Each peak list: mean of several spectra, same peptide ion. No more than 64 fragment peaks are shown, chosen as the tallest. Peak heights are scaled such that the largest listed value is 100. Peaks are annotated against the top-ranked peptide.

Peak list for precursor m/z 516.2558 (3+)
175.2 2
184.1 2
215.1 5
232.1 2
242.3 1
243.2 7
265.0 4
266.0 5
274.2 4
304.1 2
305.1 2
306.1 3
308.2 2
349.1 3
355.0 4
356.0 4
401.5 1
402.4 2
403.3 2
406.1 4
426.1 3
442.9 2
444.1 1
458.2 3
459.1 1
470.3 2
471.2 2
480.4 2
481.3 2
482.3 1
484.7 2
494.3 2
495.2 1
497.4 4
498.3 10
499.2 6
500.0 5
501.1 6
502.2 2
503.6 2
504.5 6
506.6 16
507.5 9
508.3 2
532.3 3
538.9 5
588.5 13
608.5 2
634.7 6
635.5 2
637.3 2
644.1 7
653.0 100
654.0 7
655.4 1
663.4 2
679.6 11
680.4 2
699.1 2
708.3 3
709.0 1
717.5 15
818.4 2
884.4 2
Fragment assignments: y1 +R (175.2), y2 +V (274.2), y4 +EE (532.3), y5 +M (663.4), y8++ +REQ (538.9), y9++ +V (588.5), y10++ +E (653.0), y11++ +E (717.5), b2 +LE (243.2), b7++ (442.9), a2 (215.1)
Candidate: LEEVREQMEEVR, 99%
Mods: none | Elemental formula: C63H107N19O24S | Monoisotopic mass: 1545.7457 Da | Cleavages seen: 8 of 11 | Protein's organism: Rattus norvegicus | Order not fixed by the main ion series: R5-Q7

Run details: Taxonomy: Rattus norvegicus. Fragmentation = CID. Fragments were measured at unit resolution, so match them within 0.5 m/z.